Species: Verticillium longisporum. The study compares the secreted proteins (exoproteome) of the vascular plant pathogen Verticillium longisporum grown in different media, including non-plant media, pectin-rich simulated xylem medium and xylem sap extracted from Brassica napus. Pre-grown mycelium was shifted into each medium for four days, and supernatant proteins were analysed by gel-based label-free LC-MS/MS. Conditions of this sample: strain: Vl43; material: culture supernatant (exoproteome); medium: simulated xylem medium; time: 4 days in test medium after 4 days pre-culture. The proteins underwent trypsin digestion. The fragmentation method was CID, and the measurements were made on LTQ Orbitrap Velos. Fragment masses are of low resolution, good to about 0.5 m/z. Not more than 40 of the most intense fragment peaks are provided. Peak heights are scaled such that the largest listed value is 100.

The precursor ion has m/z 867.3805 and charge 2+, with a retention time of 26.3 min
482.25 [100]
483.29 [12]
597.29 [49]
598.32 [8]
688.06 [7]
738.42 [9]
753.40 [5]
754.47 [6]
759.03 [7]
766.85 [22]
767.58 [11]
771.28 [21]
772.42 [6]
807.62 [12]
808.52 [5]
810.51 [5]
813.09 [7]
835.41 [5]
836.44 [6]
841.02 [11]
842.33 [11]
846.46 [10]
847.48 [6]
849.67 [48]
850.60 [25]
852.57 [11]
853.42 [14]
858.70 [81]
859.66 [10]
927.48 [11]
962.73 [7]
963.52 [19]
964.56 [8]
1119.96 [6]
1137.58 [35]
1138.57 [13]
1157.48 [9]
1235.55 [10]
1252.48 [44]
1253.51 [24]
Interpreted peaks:
- y3, 482.25
- y4, 597.29
- y6, 807.62
- y8, 963.52
- y10, 1157.48
- y12++, 688.06
- y13++, 738.42
- y14++, 766.85
- y15++, 810.51
- b8, 771.28
- b10, 927.48
- b12, 1137.58
- b13, 1252.48
- y7-H2O, 846.46
- b8-H2O, 753.40
- b9-NH3, 853.42
- b13-NH3, 1235.55
- prec-H2O++, 858.70
- y3 13C, 483.29
- y4 13C, 598.32
- b8 13C, 772.42
- y6 13C, 808.52
- y8 13C, 964.56
- b12 13C, 1138.57
- b13 13C, 1253.51
ID: NSGTGC[Carbamidomethyl]GHVGPIN[Deamidated]C[Carbamidomethyl]FR 99%
Modifications: carbamidomethylation on C6, deamidation on N13 and carbamidomethylation on C14
Chemical formula: C70H108N24O24S2
Backbone bonds with an ion: 9 of 15
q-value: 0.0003
Order not shown by the fragments: G5-C6, G7-H8, V9-G10, P11-I12, C14-R16